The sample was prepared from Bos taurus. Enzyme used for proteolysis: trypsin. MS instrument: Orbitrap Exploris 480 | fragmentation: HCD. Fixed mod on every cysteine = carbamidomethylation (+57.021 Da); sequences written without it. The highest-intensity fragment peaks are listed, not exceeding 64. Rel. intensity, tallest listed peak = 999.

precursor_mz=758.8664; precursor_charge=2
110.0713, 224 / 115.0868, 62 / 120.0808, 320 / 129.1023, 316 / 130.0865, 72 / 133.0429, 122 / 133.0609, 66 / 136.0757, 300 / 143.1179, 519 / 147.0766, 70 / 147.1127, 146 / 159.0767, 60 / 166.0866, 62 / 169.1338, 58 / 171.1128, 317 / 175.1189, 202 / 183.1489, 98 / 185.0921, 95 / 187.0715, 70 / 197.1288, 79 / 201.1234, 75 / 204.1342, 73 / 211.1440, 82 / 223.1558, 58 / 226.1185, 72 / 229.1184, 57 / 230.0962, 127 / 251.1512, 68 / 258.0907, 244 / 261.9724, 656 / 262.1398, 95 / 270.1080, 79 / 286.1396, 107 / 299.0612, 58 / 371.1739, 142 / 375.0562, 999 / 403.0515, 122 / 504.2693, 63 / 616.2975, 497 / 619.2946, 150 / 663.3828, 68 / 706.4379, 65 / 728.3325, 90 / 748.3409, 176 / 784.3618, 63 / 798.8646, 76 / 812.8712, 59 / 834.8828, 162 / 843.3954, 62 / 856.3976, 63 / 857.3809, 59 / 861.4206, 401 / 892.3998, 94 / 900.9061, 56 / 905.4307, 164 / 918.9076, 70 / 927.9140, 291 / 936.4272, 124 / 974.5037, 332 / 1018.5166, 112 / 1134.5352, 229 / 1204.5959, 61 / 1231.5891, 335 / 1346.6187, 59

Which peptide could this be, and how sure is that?
1. GLDPCLLEDELDK [almost certain]

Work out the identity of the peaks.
[(129.1023, "y1-H2O"), (130.0865, "y1-NH3"), (133.0429, "imm C(cam)"), (143.1179, "a2"), (147.1127, "y1"), (171.1128, "b2"), (262.1398, "y2"), (286.1396, "b3"), (371.1739, "int. PCL"), (504.2693, "y4"), (616.2975, "y10 2+"), (619.2946, "y5"), (728.3325, "int. PCLLED"), (748.3409, "y6"), (861.4206, "y7"), (974.5037, "y8"), (1134.5352, "y9"), (1231.5891, "y10"), (1346.6187, "y11")]

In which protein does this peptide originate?
Transporter (SLC6A17, F1N1Q2), residues 421 to 433.

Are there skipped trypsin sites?
None present.